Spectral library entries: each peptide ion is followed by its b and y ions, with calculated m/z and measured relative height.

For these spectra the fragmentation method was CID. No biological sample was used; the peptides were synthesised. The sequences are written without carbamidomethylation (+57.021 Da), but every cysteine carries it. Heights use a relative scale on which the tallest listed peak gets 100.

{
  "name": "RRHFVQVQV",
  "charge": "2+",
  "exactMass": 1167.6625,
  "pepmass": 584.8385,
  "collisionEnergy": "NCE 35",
  "mz": [526.299,450.268,462.270,412.736,856.468,313.210,246.145,299.172,345.213,473.272,506.788,696.405,348.706,923.532,1012.569],
  "rel": [100,50,33,26,15,13,6,4,4,4,4,4,2,2,2],
  "ann": ["b8++","b3+","b7++","b6++","y7+","b2+","y2+","b4++","y3+","y4+","y8++","b5+","b5++","b7+","y8+"]
}

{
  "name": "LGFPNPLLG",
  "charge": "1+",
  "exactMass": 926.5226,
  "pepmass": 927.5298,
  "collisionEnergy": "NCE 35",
  "mz": [852.498,610.356,739.414,757.424,529.277,399.260,814.446,626.330],
  "rel": [100,34,32,14,9,8,5,3],
  "ann": ["b8+","y6+","b7+","y7+","b5+","y4+","y8+","b6+"]
}

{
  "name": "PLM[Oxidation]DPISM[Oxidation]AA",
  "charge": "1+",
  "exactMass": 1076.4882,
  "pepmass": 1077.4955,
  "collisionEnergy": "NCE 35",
  "mz": [988.448,605.296,917.411,683.343,770.375,473.206,720.323,867.359,395.159,358.180,980.443,508.244,570.259],
  "rel": [100,90,61,48,44,32,15,10,6,4,4,3,3],
  "ann": ["b9+","y6+","b8+","b6+","b7+","b4+","y7+","y8+","y4+","b3+","y9+","y5+","b5+"]
}

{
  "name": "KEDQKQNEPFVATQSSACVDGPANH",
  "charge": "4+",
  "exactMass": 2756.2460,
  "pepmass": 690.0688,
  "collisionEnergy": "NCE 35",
  "mz": [610.258,755.015,716.672,495.231,944.955,1024.971,869.357,709.326,672.333,774.022,909.437,822.405,707.852,438.210,435.182,630.306,865.921,577.616,758.376,548.606,940.394,500.738,868.066,622.799,830.873,871.427,355.167,470.701,1027.426,1074.505,1132.018,1160.529,436.217,501.230,557.733,305.633,505.919,514.217,549.265,606.627,806.373,219.608,248.119,270.120,341.157,621.762,629.325,1114.458,877.058,943.921,1000.469],
  "rel": [100,66,64,60,60,44,39,34,33,31,28,25,22,21,20,19,18,13,11,9,9,8,8,7,7,7,6,6,6,6,6,5,4,4,4,3,3,3,3,3,3,2,2,2,2,2,2,2,1,1,1],
  "ann": ["y6+","b20+++","b19+++","y5+","b17++","b18++","y8+","y7+","b11++","b21+++","b16++","b14++","b12++","y4+","y8++","b17+++","b15++","b15+++","b13++","b14+++","y9+","b8++","b24+++","b10++","y16++","b7+","y7++","y9++","y10+","b19++","b20++","b21++","b7++","b4+","y11++","y6++","b13+++","y10++","b9++","b16+++","b22+++","y4++","y5++","y2+","y3+","y12++","b5+","y11+","y24+++","y18++","b8+"]
}

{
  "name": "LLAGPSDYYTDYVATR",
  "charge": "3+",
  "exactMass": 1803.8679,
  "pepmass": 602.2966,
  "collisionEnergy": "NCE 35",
  "mz": [789.857,494.740,347.204,446.272,1196.547,227.175,817.409,724.362,754.339,609.336,980.472,825.410,725.828,298.213,654.346,1359.610,413.209,846.399,988.473,305.171,355.234,1081.520,539.319,576.272,175.119,276.167,362.685,452.287,633.786,677.302],
  "rel": [100,65,25,25,25,22,19,17,16,14,14,13,12,9,9,9,6,6,6,4,4,4,3,3,1,1,1,1,1,1],
  "ann": ["y14++","y8++","y3+","y4+","b11+","b2+","b8+","y6+","y13++","y5+","b9+","y7+","y12++","b3+","b7+","b12+","y7++","y15++","y8+","y5++","b4+","b10+","b6+","y9++","y1+","y2+","y6++","b5+","y10++","y11++"]
}

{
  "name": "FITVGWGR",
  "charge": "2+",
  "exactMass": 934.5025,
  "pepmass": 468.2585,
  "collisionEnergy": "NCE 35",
  "mz": [675.357,261.160,475.241,574.310,362.207,418.220,232.140,338.182,518.297,704.377,788.441],
  "rel": [100,31,26,14,11,8,3,3,3,2,2],
  "ann": ["y6+","b2+","y4+","y5+","b3+","y3+","y2+","y6++","b5+","b6+","y7+"]
}

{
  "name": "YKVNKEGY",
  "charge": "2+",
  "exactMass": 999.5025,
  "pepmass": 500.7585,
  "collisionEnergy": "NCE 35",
  "mz": [709.352,419.227,292.166,610.283,410.222,391.234,182.081,633.372,819.436,837.446,239.103,762.414,368.145,381.711,496.240,253.142],
  "rel": [100,35,31,27,24,15,10,5,5,5,4,3,2,2,2,1],
  "ann": ["y6+","y7++","b2+","y5+","b7++","b3+","y1+","b5+","b7+","y7+","y2+","b6+","y3+","b6++","y4+","b4++"]
}

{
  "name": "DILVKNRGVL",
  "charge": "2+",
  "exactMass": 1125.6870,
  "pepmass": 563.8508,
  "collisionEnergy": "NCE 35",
  "mz": [449.795,686.431,506.337,785.499,342.202,229.118,393.253,498.303,558.336,441.271,898.583,343.719,448.769,420.259,444.293,683.409,896.531,995.600,231.170,839.510],
  "rel": [100,98,70,62,53,41,33,30,22,20,20,14,8,6,6,3,2,2,1,1],
  "ann": ["y8++","y6+","y9++","y7+","b3+","b2+","y7++","b9++","y5+","b4+","y8+","y6++","b8++","b7++","y4+","b6+","b8+","b9+","y2+","b7+"]
}

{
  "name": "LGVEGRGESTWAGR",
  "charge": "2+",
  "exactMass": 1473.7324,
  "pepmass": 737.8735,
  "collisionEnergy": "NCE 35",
  "mz": [538.765,863.401,677.337,798.410,612.346,1300.628,489.257,1243.607,986.490,1172.569,586.788,590.305,681.331,806.379,303.178,399.224,510.254,603.286,885.442,652.821,232.140,443.225,669.368,1019.502,270.181,456.245,650.818],
  "rel": [100,46,39,28,14,13,10,10,8,8,7,7,7,6,5,5,4,4,4,3,2,2,2,2,1,1,1],
  "ann": ["y10++","y8+","y6+","b8+","b6+","b13+","y4+","b12+","b10+","b11+","b11++","y5+","y13++","y7+","y3+","b4+","y9++","y11++","b9+","y12++","y2+","b9++","b7+","y9+","b3+","b5+","b13++"]
}

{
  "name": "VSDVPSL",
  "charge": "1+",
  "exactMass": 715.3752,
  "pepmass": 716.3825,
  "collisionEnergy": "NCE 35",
  "mz": [316.187,401.203,302.135,498.256,585.288,219.134,415.255,530.282,617.314],
  "rel": [100,14,6,4,4,2,2,1,1],
  "ann": ["y3+","b4+","b3+","b5+","b6+","y2+","y4+","y5+","y6+"]
}

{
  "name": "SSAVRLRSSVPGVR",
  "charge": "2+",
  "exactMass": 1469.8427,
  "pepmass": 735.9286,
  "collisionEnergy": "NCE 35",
  "mz": [648.873,701.394,428.262,1296.738,614.362,770.463,1043.596,501.278,970.579,692.413,527.330,563.844,599.339,857.495,472.767,522.301,613.378,429.251,570.828,246.108,345.177,944.527,1140.648,1197.670],
  "rel": [100,59,44,41,32,29,26,21,18,15,12,12,12,12,9,9,9,6,6,3,3,3,3,3],
  "ann": ["b13++","y7+","y4+","b13+","y6+","b7+","b10+","b5+","y9+","y13++","y5+","y10++","b12++","y8+","b9++","b10++","y11++","y8++","b11++","b3+","b4+","b9+","b11+","b12+"]
}